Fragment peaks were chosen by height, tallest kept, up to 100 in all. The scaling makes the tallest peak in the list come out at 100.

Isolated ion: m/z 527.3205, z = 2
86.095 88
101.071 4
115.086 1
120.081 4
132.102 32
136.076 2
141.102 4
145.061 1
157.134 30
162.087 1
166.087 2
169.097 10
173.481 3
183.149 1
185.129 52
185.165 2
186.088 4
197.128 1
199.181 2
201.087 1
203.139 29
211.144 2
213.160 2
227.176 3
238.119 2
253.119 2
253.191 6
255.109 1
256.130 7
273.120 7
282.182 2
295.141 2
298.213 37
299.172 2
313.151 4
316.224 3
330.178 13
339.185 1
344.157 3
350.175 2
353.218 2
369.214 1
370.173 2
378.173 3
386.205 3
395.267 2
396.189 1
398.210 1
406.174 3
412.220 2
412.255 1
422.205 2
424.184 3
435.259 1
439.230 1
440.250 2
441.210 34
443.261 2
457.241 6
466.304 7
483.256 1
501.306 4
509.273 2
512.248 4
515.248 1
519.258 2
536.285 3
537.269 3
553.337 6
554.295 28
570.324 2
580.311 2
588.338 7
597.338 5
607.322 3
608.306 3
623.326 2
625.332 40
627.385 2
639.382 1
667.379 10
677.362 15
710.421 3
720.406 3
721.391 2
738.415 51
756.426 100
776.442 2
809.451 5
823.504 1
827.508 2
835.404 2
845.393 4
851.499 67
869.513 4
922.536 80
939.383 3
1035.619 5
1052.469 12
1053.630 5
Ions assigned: 132.102 -> y1+, 203.139 -> y2+, 316.224 -> y3+, 501.306 -> y5+, 588.338 -> y6+, 756.426 -> y8+, 869.513 -> y9+, 185.129 -> b2+, 298.213 -> b3+, 395.267 -> b4+, 466.304 -> b5+, 553.337 -> b6+, 738.415 -> b8+, 851.499 -> b9+, 922.536 -> b10+, 570.324 -> y6-H2O+, 720.406 -> b8-H2O+, 721.391 -> b8-NH3+, 157.134 -> a2+, 710.421 -> a8+, 823.504 -> a9+, 1053.630 -> parent+, 141.102 -> PA-CO internal, 145.061 -> SG internal, 169.097 -> PA internal, 183.149 -> LP-CO internal, 186.088 -> GQ internal, 199.181 -> LL-CO internal, 211.144 -> LP internal, 227.176 -> LL internal, 238.119 -> PAS-H2O internal, 255.109 -> SGQ-H2O internal, 256.130 -> PAS internal, 273.120 -> SGQ internal, 282.182 -> LPA internal, 299.172 -> GQI internal, 313.151 -> PASG internal, 344.157 -> ASGQ internal, 369.214 -> LPAS internal, 386.205 -> SGQI internal, 441.210 -> PASGQ internal, 554.295 -> PASGQI internal, 86.095 -> immonium L/I, 101.071 -> immonium Q
Best hit: ALLPASGQIAL, probability 99%
PTMs: none | Chemical formula: C48H84N12O14 | Mass error: +3.3 ppm | Share of listed intensity explained: 78% | Neutral mass: 1052.626 Da

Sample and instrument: Sampled organism(s): Homo sapiens. Conditions of this sample: run type: fraction series; strain: SK-N-MC expressing HLA-A*02:01; material: cells; health: Ewing sarcoma; treatment: untreated; extract: HLA class I peptides (bb7.2 immunoprecipitation); fraction: 6. Note that the peptides were measured with no protease digestion. Acquired on Orbitrap Fusion.